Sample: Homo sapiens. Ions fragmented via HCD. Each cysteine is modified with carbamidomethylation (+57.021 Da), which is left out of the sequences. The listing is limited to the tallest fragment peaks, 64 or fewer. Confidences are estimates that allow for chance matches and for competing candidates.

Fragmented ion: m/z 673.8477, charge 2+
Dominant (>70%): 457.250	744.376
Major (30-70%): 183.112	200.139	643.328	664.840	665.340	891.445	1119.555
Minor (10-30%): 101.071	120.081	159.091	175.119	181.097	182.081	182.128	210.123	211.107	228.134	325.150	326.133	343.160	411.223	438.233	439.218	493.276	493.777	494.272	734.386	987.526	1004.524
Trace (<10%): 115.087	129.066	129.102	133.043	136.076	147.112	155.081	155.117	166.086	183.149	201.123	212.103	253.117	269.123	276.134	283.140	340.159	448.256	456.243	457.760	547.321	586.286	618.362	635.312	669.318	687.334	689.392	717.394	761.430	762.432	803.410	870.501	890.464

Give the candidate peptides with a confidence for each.
QVDLFTWPGQR - 99%

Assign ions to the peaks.
101.07 is a1, 120.08 is immonium F, 155.08 is int. PG, 159.09 is immonium W, 175.12 is y1, 200.14 is a2, 210.12 is b2-18, 211.11 is b2-17, 228.13 is b2, 283.14 is int. PGQ, 325.15 is b3-18, 326.13 is b3-17, 343.16 is b3, 438.23 is b4-18, 439.22 is b4-17, 456.24 is b4, 457.25 is y4, 586.29 is b5-17, 643.33 is y5, 664.84 is parent-18^2, 665.34 is parent-18^2 M+1, 687.33 is b6-17, 744.38 is y6, 891.45 is y7, 1004.52 is y8, 1119.56 is y9

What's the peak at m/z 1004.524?
m/z 1004.524, ion y8, the last 8 residues (LFTWPGQR), charge 1+.